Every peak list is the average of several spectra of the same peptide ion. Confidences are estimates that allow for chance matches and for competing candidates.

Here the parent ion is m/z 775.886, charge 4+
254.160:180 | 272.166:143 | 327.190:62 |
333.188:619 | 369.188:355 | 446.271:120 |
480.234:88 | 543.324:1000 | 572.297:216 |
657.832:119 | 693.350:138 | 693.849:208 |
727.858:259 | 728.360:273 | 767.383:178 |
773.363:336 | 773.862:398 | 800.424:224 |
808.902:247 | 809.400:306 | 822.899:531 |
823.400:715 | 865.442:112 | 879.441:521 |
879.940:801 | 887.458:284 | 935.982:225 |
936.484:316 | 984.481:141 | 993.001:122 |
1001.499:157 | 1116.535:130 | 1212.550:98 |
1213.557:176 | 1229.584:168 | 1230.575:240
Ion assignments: y3 = 333.188, y4 = 446.271, y5 = 543.324, y5++ = 272.166, y7 = 800.424, y8 = 887.458, y9 = 1001.499, y10 = 1116.535, y11 = 1230.575, b2 = 254.160, b3 = 369.188, b10++ = 572.297, b12++ = 657.832, b13++ = 693.350, b14++ = 773.363, b15++ = 822.899, b16++ = 879.441, b17++ = 935.982, b18++ = 993.001, y6-H2O++ = 327.190, y9-NH3 = 984.481, y11-H2O = 1212.550, b13++ M+1 = 693.849, b14++ M+1 = 773.862, b15++ M+1 = 823.400, b16++ M+1 = 879.940, b17++ M+1 = 936.484
ID: RPDGSVIRFDGNAC(cam)VLLNN(deam)NSEQPIGTR, fairly confident, 90%; else RPDGSVIRFDGNAC(cam)VLLNNN(deam)SEQPIGTR, doubtful, 5%
Modifications: carbamidomethylation on C14 and deamidation on N19; Molecular formula: C129H210N42O45S; Monoisotopic mass: 3099.5156 Da; Intensity explained: 82%; Bond coverage: 16 of 27; Source protein: Large ribosomal subunit protein uL14 (rplN, P0ADY3); Residues: 71-98; Organism: Escherichia coli; Order taken from the database: R1-P2, G4-D10, G11-N12, E22-Q23, G26-R28

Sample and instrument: The sample originates from Escherichia coli. Fragmentation mode: HCD.